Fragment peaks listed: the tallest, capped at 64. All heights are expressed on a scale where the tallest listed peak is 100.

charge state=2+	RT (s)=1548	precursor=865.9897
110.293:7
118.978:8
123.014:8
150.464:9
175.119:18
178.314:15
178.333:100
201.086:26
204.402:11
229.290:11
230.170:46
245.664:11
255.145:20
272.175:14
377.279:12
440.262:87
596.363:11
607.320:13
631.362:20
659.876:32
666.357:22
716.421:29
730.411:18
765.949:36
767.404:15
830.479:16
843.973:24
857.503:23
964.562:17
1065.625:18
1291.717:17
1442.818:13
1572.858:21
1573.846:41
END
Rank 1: AEVLGHK(tmt)TPEPAPR [firm, 99%]
PTMs: a TMT 6/10/11-plex tag on K7
Chemical formula: C74[13C]4H128N21[15N]O22
Precursor error: -1.7 ppm
Explained intensity: 59%
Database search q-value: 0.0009
Protein match: Septin-9 (SEPTIN9, Q9UHD8)
Position in protein: 135-148
Organism: Homo sapiens
Measured neutral mass: 1729.965 Da
Order taken from the database: P9-E10, P11-A12
Annotated peaks:
175.119	y1
272.175	y2
440.262	y4
666.357	y6
767.404	y7
631.362	y9++
659.876	y10++
716.421	y11++
765.949	y12++
830.479	y13++
201.086	b2
607.320	b6
964.562	b7
1065.625	b8
1291.717	b10
730.411	b12++
255.145	y2-NH3
230.170	intact tag

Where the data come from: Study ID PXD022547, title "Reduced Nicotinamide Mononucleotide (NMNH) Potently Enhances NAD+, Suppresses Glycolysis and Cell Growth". The origin of the sample is Homo sapiens. Recorded for this sample: material: cultured cells. The sample was digested using trypsin. Instrument: Orbitrap Fusion Lumos; fragmentation: HCD.